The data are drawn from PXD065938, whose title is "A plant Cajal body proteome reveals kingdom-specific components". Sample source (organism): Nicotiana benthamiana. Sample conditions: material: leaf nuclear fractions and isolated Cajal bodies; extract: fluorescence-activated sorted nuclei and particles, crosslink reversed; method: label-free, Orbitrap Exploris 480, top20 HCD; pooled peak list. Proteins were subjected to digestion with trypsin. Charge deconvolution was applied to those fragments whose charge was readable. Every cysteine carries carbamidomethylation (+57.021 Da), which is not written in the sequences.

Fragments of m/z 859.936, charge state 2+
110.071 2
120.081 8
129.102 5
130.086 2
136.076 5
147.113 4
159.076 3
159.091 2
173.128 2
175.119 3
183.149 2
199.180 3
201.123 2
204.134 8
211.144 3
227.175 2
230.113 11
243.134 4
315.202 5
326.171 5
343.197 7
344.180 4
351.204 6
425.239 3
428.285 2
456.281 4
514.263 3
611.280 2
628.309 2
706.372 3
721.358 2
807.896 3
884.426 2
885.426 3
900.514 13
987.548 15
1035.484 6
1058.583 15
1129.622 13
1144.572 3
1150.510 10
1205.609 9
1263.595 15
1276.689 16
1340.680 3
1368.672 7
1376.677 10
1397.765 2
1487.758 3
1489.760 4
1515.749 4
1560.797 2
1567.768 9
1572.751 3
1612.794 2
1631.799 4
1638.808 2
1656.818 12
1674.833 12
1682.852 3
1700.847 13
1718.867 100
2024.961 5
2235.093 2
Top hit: TGALLLDGNTLNYFGK and a sodium ion in place of a proton (+21.982 Da), position not fixed by the fragments
Certainty: 90%
Measured neutral mass: 1717.857 Da
Peak labels: 147.113 y1, 204.134 y2, 351.204 y3, 514.263 y4, 628.309 y5, 1150.510 y10, 1263.595 y11, 1376.677 y12, 1489.760 y13, 1560.797 y14, 159.076 b2, 230.113 b3, 343.197 b4, 456.281 b5, 706.372 b7, 1205.609 b12, 1368.672 b13, 1515.749 b14, 1572.751 b15, 129.102 y1-H2O, 130.086 y1-NH3, 611.280 y5-NH3, 315.202 a4, 428.285 a5, 1340.680 a13, 1718.867 parent, 120.081 Imm-F, 136.076 Imm-Y